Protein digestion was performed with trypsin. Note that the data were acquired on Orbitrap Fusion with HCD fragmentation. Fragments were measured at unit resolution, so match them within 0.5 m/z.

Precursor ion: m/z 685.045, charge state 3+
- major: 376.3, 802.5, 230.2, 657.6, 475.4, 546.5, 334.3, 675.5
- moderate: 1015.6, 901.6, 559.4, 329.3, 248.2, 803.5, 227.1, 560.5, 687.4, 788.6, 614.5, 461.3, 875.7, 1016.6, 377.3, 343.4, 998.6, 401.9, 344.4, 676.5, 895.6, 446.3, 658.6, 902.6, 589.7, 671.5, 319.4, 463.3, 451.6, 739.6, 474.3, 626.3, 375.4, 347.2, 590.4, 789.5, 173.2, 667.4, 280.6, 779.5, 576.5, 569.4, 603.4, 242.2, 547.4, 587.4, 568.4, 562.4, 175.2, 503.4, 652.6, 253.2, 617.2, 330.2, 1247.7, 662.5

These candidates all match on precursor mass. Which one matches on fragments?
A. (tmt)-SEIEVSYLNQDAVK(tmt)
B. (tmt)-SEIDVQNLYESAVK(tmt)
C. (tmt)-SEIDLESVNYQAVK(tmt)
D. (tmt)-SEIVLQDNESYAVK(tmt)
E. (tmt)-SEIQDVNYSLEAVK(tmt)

E, (tmt)-SEIQDVNYSLEAVK(tmt). b and y ion matches: 8 for A, 9 for B, 6 for C, 7 for D and 14 for E.

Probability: 0.99
Annotation: 376.3 is y1; 377.3 is y1 13C; 446.3 is b2; 475.4 is y2; 546.5 is y3; 547.4 is y3 13C; 559.4 is b3; 626.3 is y9^2+; 675.5 is y4; 676.5 is y4 13C; 687.4 is b4; 788.6 is y5; 789.5 is y5 13C; 802.5 is b5; 803.5 is b5 13C; 875.7 is y6; 901.6 is b6; 902.6 is b6 13C; 1015.6 is b7; 1016.6 is b7 13C